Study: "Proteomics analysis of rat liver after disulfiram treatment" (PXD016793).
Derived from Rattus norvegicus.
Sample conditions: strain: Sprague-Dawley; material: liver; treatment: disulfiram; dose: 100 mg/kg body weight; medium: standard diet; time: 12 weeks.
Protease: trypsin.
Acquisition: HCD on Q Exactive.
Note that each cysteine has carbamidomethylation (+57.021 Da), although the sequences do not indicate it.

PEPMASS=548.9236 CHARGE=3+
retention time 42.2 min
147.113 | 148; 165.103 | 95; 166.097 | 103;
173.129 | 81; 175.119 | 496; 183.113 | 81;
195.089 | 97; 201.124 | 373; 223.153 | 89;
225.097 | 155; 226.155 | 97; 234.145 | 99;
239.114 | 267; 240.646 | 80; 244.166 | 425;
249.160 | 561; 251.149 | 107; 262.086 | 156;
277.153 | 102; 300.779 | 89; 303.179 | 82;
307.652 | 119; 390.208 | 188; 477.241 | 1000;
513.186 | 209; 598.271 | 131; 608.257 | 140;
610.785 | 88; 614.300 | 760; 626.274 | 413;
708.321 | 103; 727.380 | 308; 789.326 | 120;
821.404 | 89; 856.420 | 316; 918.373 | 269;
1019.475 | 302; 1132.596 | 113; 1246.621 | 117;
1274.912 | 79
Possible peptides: {"HTCNLYELHSSQR": 0.99}
Modified residues: only the fixed ones
Elemental formula: C68H105N23O23S
Precursor mass error: +0.9 ppm
Residues whose order the peaks leave open: H1-T2
Peak annotations:
175.119 y1
223.153 LH-28 internal
225.097 HS internal
239.114 b2
249.160 LY-28 internal
251.149 LH internal
262.086 TC internal
277.153 LY internal
303.179 y2
307.652 y5^2+
390.208 y3
477.241 y4
513.186 b4
598.271 a5
608.257 b5-18
614.300 y5
626.274 b5
727.380 y6
789.326 b6
856.420 y7
918.373 b7
1019.475 y8
1132.596 y9
1246.621 y10